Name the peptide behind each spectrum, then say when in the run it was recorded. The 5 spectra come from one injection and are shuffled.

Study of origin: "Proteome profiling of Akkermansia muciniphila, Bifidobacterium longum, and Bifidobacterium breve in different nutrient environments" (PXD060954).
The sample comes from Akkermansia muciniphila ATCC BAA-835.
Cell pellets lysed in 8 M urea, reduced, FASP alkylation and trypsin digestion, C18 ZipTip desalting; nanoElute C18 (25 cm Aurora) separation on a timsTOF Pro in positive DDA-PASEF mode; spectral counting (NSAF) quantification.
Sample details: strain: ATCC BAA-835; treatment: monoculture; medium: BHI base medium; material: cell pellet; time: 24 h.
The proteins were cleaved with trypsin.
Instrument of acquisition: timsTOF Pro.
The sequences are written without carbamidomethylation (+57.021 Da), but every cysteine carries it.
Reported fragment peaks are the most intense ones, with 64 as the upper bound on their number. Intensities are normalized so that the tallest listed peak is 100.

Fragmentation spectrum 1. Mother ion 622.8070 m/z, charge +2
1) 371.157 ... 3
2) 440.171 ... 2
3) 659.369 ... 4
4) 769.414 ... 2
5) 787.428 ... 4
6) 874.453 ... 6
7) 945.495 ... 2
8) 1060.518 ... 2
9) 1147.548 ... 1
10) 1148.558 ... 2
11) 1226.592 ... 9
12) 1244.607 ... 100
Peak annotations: 659.37 = y5; 787.43 = y6; 874.45 = y7; 945.50 = y8; 1060.52 = y9; 1147.55 = y10; 371.16 = b4; 769.41 = y6-H2O; 440.17 = b5-H2O; 1244.61 = prec
Candidate peptides:
  PSDASQEELLR (confidence 99%)
Retention time: 18.4 min

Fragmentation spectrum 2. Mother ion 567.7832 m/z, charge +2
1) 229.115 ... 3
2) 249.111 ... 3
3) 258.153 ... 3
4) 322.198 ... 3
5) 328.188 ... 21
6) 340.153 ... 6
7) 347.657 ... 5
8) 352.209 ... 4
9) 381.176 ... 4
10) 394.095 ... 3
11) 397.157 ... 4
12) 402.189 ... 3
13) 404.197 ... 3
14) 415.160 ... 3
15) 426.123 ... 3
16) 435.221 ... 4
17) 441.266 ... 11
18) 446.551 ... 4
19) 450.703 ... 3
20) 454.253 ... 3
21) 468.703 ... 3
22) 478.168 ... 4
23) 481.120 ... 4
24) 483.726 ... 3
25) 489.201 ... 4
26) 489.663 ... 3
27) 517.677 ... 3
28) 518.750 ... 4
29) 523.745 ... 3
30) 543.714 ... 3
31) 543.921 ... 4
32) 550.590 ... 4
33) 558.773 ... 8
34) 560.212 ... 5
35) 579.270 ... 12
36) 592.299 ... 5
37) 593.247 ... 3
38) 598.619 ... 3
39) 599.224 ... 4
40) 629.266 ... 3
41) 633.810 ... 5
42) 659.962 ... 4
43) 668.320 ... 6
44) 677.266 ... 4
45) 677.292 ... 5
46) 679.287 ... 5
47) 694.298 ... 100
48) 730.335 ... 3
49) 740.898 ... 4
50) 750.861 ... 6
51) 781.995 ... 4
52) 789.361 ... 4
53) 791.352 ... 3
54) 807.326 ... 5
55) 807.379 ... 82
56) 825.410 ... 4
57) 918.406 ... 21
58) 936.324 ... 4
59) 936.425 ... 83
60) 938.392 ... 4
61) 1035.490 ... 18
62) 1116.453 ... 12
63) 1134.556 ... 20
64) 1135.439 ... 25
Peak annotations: 435.22 = y4; 579.27 = y6; 694.30 = y7; 347.66 = y7++; 807.38 = y8; 404.20 = y8++; 936.43 = y9; 1035.49 = y10; 328.19 = b3; 441.27 = b4; 677.27 = y7-NH3; 789.36 = y8-H2O; 918.41 = y9-H2O; 558.77 = prec-H2O++; 1134.56 = prec
Candidate peptides:
  VVELN[+0.9840]GSNSSK (confidence 99%)
Retention time: 9.1 min

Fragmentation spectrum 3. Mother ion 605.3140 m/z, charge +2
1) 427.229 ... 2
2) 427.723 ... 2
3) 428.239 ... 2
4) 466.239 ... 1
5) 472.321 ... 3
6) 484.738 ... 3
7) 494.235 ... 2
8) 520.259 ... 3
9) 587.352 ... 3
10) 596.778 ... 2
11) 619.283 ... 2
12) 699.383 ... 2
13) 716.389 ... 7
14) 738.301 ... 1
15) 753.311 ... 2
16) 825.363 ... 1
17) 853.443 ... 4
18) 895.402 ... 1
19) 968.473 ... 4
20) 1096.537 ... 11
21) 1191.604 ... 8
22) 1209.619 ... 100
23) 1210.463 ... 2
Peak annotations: 472.32 = y4; 587.35 = y5; 716.39 = y6; 853.44 = y7; 427.23 = y7++; 968.47 = y8; 484.74 = y8++; 520.26 = y9++; 1096.54 = y10; 494.24 = b5; 738.30 = b7; 466.24 = a5; 1209.62 = prec
Candidate peptides:
  IGADHEDIAIR (confidence 99%)
Retention time: 13.5 min

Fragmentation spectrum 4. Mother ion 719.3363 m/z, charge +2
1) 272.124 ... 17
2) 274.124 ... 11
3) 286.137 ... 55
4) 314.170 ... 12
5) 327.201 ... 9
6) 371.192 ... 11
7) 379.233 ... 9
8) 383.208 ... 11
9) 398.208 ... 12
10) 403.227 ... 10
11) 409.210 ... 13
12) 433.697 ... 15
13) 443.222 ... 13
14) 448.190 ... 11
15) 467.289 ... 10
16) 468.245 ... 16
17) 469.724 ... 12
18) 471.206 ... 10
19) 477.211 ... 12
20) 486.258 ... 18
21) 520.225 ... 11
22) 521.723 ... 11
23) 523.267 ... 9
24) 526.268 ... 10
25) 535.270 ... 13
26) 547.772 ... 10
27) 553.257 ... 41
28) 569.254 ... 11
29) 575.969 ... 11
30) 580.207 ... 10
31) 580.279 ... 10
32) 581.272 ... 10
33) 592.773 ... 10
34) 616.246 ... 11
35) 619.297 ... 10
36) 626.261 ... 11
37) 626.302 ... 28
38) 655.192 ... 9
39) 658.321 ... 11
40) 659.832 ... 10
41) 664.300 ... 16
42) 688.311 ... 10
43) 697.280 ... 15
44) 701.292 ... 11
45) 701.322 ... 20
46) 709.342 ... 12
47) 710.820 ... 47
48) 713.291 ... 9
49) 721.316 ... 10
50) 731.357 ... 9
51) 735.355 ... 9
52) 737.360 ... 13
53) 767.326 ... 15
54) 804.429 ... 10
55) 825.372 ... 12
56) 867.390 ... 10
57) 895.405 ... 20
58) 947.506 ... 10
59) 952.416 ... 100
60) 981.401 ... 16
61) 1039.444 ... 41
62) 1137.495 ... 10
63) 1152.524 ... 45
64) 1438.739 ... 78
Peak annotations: 581.27 = y5; 767.33 = y7; 895.41 = y8; 448.19 = y8++; 952.42 = y9; 1039.44 = y10; 520.23 = y10++; 1152.52 = y11; 626.30 = y12++; 286.14 = b3; 486.26 = b5; 468.25 = b5-H2O; 710.82 = prec-NH3++
Candidate peptides:
  DAVLSGQN[+0.9840]ADGSFR (confidence 85%)
  something unlisted (confidence 15%)
Retention time: 13.2 min

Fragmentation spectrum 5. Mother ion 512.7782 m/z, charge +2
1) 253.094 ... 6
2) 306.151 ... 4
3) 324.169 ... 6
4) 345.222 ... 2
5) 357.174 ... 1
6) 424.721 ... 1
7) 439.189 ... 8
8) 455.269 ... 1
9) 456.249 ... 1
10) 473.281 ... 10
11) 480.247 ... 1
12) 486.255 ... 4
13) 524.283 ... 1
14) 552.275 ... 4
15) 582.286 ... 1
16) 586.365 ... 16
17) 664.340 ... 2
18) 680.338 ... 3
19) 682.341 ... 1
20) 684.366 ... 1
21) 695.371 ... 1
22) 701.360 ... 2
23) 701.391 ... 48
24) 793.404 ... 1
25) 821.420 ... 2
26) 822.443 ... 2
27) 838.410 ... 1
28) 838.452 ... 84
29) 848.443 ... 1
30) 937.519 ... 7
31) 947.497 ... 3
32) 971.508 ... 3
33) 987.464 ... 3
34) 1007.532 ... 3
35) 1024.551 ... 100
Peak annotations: 345.22 = y3; 473.28 = y4; 586.37 = y5; 701.39 = y6; 838.45 = y7; 937.52 = y8; 324.17 = b3; 439.19 = b4; 552.28 = b5; 680.34 = b6; 455.27 = y4-H2O; 456.25 = y4-NH3; 684.37 = y6-NH3; 821.42 = y7-NH3; 306.15 = b3-H2O; 524.28 = a5; 1024.55 = prec; 253.09 = internal HD; 357.17 = internal DIQ
Candidate peptides:
  SVHDIQLGR (confidence 99%)
Retention time: 17.3 min